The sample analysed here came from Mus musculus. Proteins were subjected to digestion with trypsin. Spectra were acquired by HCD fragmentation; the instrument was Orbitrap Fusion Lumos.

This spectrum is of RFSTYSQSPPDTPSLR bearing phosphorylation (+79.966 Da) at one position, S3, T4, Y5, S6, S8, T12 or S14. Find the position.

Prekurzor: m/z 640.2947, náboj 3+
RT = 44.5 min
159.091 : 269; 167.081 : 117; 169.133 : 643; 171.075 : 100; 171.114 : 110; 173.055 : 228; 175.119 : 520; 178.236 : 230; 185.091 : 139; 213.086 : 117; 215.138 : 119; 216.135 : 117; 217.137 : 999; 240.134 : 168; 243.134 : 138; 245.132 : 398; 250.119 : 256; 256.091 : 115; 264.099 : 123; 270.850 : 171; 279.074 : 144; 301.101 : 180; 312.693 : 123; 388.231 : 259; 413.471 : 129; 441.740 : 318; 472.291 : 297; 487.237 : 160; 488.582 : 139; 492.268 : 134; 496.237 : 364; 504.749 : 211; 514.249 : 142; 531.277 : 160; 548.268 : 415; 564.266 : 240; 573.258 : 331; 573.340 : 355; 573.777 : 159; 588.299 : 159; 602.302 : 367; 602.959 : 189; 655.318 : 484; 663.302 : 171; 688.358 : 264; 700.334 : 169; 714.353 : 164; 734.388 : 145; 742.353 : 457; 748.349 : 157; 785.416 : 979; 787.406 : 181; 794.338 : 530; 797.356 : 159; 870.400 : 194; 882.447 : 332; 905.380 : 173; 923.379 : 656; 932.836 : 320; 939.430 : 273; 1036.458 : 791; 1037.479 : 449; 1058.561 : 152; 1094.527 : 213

On the basis of b6+ at 742.353 and b7+ at 870.400, the site that fits is S8, not S6. The ions b5+ at 655.318, b6+ at 742.353 and b7+ at 870.400 fit S8 and not Y5. b5+ at 655.318, b6+ at 742.353 and b7+ at 870.400: consistent with S8, not with T4. Modified at S8: RFSTYSQS[+79.9663]PPDTPSLR.

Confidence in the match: 0.99
Explained peaks:
175.119 → y1+
441.740 → y8++
472.291 → y4+
573.340 → y5+
655.318 → b5+
688.358 → y6+
714.353 → a6+
742.353 → b6+
785.416 → y7+
870.400 → b7+
939.430 → b8-H3PO4+
Probable co-eluting peptide: LMIEMDGTENK/2 at m/z 640.80, with b2+ 245.132, y5+ 548.268, y7+ 794.338, y8+ 923.379, y9+ 1036.458